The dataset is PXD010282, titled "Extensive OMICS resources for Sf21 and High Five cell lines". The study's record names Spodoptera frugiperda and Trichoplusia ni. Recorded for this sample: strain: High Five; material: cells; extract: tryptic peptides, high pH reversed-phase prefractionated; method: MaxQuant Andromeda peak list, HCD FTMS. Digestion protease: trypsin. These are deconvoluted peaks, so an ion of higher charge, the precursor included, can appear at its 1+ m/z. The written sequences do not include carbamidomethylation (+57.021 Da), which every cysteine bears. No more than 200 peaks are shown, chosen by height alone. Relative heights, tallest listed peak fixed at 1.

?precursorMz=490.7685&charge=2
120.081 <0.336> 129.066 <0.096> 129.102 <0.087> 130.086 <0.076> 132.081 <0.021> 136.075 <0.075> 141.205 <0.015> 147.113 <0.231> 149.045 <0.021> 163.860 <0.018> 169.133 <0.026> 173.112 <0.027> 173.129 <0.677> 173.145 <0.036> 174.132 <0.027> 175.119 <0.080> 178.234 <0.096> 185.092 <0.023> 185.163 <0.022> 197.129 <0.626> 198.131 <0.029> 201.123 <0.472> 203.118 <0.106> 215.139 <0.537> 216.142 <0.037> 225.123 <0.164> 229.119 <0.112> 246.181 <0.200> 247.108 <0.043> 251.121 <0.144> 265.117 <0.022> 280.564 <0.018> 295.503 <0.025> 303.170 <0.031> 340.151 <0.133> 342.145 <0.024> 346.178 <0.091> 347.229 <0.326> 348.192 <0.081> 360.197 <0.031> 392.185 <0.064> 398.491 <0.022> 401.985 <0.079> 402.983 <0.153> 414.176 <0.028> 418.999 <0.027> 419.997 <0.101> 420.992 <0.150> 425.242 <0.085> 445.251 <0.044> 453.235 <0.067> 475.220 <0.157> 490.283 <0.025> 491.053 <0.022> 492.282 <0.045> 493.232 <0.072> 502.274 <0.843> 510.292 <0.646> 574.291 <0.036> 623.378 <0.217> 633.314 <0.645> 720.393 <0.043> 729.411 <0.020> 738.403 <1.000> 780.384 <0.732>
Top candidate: EIDLYTVK
Probability correct: 0.99
Formula: C45H73N9O15 | Calculated mass: 979.5226 Da | Precursor error: -0.2 ppm | Explained intensity: 37% | Measured neutral mass: 979.522 Da | Order not fixed by the main ion series: E1-I2
Fragment ions:
  129.102 y1-H2O
  130.086 y1-NH3
  136.075 immonium Y
  147.113 y1
  215.139 a2
  216.142 a2 M+1
  225.123 b2-H2O
  246.181 y2
  340.151 b3-H2O
  347.229 y3
  453.235 b4-H2O
  492.282 y4-H2O
  493.232 int DLYT
  510.292 y4
  623.378 y5
  720.393 y6-H2O
  738.403 y6